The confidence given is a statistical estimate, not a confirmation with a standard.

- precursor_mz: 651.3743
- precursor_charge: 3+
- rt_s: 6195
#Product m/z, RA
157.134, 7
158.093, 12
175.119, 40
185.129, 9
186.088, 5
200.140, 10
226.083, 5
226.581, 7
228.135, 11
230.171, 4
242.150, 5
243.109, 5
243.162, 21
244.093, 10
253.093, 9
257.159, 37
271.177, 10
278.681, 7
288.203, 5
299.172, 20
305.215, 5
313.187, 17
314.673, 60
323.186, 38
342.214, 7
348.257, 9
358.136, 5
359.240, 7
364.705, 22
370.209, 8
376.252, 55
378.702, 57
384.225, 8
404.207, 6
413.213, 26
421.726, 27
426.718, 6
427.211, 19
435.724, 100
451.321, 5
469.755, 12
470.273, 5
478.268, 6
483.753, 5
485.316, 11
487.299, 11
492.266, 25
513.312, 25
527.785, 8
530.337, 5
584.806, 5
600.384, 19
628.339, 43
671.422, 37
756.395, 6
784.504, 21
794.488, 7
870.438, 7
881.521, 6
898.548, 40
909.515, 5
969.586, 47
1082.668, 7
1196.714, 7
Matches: {"(tmtpro)-AHDQNLANLALQALR": "secure, 99%"}
Mods: a TMTpro tag on the N-terminus | Matched intensity: 84% | Cleavages seen: 14 of 14 | Protein match: Gap junction gamma-2 protein (Gjc2, Q80XF7) | Neutral mass: 1951.101 Da | Order not shown by the fragments: none
Annotated peaks: y1 at 175.119; y2 at 288.203; y3 at 359.240; y4 at 487.299; y5 at 600.384; y6 at 671.422; y7 at 784.504; y8 at 898.548; y9 at 969.586; y10 at 1082.668; y11 at 1196.714; b1 at 376.252; b2 at 513.312; b2^2 at 257.159; b3 at 628.339; b3^2 at 314.673; b4 at 756.395; b4^2 at 378.702; b5 at 870.438; b5^2 at 435.724; b6^2 at 492.266; b7^2 at 527.785; b8^2 at 584.806; y1-NH3 at 158.093; y2-NH3 at 271.177; y3-NH3 at 342.214; y4-NH3 at 470.273; y8-NH3 at 881.521; b5-H2O^2 at 426.718; b5-NH3^2 at 427.211; b6-NH3^2 at 483.753; a1 at 348.257; a2 at 485.316; int. LA-CO at 157.134; int. LA at 185.129; int. AN at 186.088; int. NL-CO at 200.140; int. NL at 228.135; int. LQ at 242.150; int. QN at 243.109; int. DQ at 244.093; int. HD at 253.093; int. NLA at 299.172; int. ALQ at 313.187; int. DQN at 358.136; int. ANLA at 370.209; int. ALQA at 384.225; int. NLAN at 413.213; tag ion at 305.215

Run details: In terms of species, the sample is from Rattus norvegicus. The sample: material: whole brain. The protein sample was treated with trypsin for digestion. Instrument used: Orbitrap Fusion. Fragmentation used: HCD.